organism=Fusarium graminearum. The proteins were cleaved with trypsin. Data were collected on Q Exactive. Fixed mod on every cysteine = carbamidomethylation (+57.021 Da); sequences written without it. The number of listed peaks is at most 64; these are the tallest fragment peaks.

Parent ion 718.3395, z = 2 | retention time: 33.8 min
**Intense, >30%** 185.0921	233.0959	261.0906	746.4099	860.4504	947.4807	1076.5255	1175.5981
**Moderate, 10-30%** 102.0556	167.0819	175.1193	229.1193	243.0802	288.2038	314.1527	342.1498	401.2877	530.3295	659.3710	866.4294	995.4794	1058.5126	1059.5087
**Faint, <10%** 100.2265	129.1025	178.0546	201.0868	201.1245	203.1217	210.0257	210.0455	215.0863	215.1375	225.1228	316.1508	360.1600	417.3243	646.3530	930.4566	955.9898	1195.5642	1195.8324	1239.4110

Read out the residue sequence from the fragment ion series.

Neutral precursor mass: 1434.664 Da, from m/z 718.3395 at charge 2+.

From the C-terminus, the y series, with water plus one proton (19.018) as its origin:
y1 175.1193: +156.1015 = R
y2 288.2038: +113.0845 = L/I
y3 401.2877: +113.0839 = L/I
y4 530.3295: +129.0418 = E
y5 659.3710: +129.0415 = E
y6 746.4099: +87.0389 = S
y7 860.4504: +114.0405 = N
y8 947.4807: +87.0303 = S
y9 1076.5255: +129.0448 = E
y10 1175.5981: +99.0726 = V
From the last y ion to the intact peptide (MH+): 260.07 = a gap (could be E + M, in either order)

In the b series, reading runs from the N-terminus and begins at a proton (1.007):
b2 261.0906: +260.0833 = a gap (could be E + M, in either order)
b3 360.1600: +99.0694 = V

The steps fix <gap 260.0833>VESNSEELLR, where a mass stands for residues that they leave open. Each L may be isoleucine.

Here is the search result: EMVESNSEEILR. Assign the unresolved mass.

- EM: calculated 260.083, observed 260.0833
Peptide mass: 1434.666 Da (calculated).

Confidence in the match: almost certain, 99%
Marked peaks: 102.0556 = a1 | 175.1193 = y1 | 201.1245 = int(VE-CO) | 229.1193 = int(VE) | 233.0959 = a2 | 243.0802 = b2-H2O | 261.0906 = b2 | 288.2038 = y2 | 316.1508 = int(VES) | 342.1498 = b3-H2O | 360.1600 = b3 | 401.2877 = y3 | 530.3295 = y4 | 659.3710 = y5 | 746.4099 = y6 | 860.4504 = y7 | 930.4566 = y8-NH3 | 947.4807 = y8 | 1058.5126 = y9-H2O | 1076.5255 = y9 | 1175.5981 = y10